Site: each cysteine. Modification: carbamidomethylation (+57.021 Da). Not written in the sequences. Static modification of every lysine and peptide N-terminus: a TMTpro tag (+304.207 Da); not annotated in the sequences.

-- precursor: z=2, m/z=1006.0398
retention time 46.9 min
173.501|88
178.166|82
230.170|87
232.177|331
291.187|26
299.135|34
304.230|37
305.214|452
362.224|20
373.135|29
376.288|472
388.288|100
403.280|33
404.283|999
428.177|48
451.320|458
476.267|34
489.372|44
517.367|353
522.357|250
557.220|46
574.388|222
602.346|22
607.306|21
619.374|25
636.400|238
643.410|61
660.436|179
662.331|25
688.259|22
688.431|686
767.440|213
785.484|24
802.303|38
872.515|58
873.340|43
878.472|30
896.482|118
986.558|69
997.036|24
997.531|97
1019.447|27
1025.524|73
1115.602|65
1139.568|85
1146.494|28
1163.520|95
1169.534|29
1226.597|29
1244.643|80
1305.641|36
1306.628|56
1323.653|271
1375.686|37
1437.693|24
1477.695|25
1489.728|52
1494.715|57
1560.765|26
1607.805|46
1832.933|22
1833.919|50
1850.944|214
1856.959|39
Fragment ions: {"451.320": "y1 +K", "522.357": "y2 +A", "636.400": "y3 +N", "767.440": "y4 +M", "896.482": "y5 +E", "1025.524": "y6 +E", "1139.568": "y7 +N", "1226.597": "y8 +S", "1323.653": "y9 +P", "662.331": "y9++", "1437.693": "y10 +N", "1494.715": "y11 +G", "1607.805": "y12 +L", "404.283": "b1 +V", "517.367": "b2 +L", "574.388": "b3 +G", "688.431": "b4 +N", "785.484": "b5 +P", "872.515": "b6 +S", "986.558": "b7 +N", "1115.602": "b8 +E", "1244.643": "b9 +E", "1375.686": "b10 +M", "1489.728": "b11 +N", "1560.765": "b12 +A", "619.374": "y3-NH3", "878.472": "y5-H2O", "1305.641": "y9-H2O", "1306.628": "y9-NH3", "1477.695": "y11-NH3", "376.288": "a1", "489.372": "a2", "660.436": "a4", "997.036": "parent-H2O++", "997.531": "parent-NH3++", "299.135": "internal-NPS", "373.135": "internal-NEE", "428.177": "internal-PSNE", "557.220": "internal-PSNEE", "688.259": "internal-PSNEEM", "305.214": "tag ion"}
ID: VLGNPSNEEMNAK (confidence 99%)
Calculated monoisotopic mass: 2010.0701 Da
Mass error: -2.5 ppm
Explained intensity: 80%
Bonds covered: 12 of 12
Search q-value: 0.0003
Measured neutral mass: 2010.065 Da
Residues whose order the peaks leave open: none

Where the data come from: Material from Rattus norvegicus was analysed. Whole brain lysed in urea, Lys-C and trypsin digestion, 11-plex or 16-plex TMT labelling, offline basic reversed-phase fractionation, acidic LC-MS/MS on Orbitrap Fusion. Sample details: material: whole brain. Protease for the digest: trypsin. Acquired on Orbitrap Fusion with HCD.